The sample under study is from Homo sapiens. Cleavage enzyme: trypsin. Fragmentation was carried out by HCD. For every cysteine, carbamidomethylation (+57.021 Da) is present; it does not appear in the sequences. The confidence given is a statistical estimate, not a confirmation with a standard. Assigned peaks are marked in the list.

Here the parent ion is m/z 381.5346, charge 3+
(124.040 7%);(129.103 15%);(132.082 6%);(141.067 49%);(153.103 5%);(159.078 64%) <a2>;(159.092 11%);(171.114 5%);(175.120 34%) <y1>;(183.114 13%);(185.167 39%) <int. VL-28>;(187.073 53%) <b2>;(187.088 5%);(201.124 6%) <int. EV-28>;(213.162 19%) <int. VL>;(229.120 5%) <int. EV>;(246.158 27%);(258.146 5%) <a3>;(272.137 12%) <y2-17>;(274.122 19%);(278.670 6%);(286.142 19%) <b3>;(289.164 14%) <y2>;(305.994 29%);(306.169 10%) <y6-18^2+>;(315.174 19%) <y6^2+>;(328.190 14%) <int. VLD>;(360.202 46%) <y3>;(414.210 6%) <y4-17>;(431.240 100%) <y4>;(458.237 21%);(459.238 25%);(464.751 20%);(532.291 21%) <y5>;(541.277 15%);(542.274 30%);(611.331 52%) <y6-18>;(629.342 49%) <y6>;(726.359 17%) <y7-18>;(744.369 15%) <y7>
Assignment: GEVLDPTAANR [secure]
Mods: none
Elemental formula: C47H79N15O18
Intensity explained: 67%
From protein: RUS family member 1 (RUSF1, Q96GQ5)
Protein positions: 303-313
Taxon: Homo sapiens
Precursor neutral mass: 1141.582 Da
Residues the ladder does not order: G1-E2